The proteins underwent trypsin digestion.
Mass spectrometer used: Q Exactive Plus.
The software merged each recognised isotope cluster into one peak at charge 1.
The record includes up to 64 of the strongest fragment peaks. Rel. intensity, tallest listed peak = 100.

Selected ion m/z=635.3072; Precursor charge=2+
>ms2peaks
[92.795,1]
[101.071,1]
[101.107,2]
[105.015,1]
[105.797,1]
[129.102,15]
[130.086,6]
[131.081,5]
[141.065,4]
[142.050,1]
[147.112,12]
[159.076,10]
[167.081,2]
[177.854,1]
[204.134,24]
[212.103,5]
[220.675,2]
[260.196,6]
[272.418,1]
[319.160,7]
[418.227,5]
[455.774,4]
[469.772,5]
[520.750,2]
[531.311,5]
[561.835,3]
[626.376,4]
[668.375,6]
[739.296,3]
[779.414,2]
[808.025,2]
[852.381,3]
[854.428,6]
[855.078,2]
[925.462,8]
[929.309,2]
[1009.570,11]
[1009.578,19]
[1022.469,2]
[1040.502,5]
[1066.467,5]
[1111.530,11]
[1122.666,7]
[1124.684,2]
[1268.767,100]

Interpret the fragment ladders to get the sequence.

With m/z 635.3072 and charge 2+, the precursor has a neutral mass of 1268.600 Da.

The y ladder begins at 19.018 (water plus a proton) and is read from the C-terminus:
y1 147.112: +128.094 = K
y2 204.134: +57.022 = G
y3 319.160: +115.026 = D
y4 418.227: +99.067 = V
y5 531.311: +113.084 = L/I
y6 668.375: +137.064 = H
y8 854.428: +186.053 = possibly A + D, or E + G
y9 925.462: +71.034 = A
y10 1040.502: +115.040 = D
y11 1111.530: +71.028 = A
From the final y ion to the whole peptide (MH+): 158.08 = possibly A + S, or G + T

Series: b; read from: N-terminus; start: a proton (1.007):
b2 159.076: +158.069 = possibly A + S, or G + T
b? 739.296: +580.220 = a gap of unknown composition
b? 852.381: +113.085 = L/I
b? 1066.467: +214.086 = possibly D + V
(MH+ - H2O) less the final b ion: 185.13 = possibly G + K

Result: [158.069]ADA[186.053]HLVDGK, incomplete where a mass is shown. Read L as L or I.

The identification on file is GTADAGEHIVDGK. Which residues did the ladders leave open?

GT weighs 158.069, for the gap of 158.069.
GE weighs 186.064, for the gap of 186.053.
Peptide mass: 1268.600 Da (calculated).

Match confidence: 99%
Peak assignments: 101.107 [imm. K]; 129.102 [y1-H2O]; 130.086 [y1-NH3]; 131.081 [a2]; 141.065 [b2-H2O]; 147.112 [y1]; 159.076 [b2]; 204.134 [y2]; 212.103 [b3-H2O]; 319.160 [y3]; 418.227 [y4]; 520.750 [y10(2+)]; 531.311 [y5]; 668.375 [y6]; 739.296 [b8]; 779.414 [y7-H2O]; 852.381 [b9]; 854.428 [y8]; 925.462 [y9]; 1022.469 [y10-H2O]; 1040.502 [y10]; 1066.467 [b11]; 1111.530 [y11]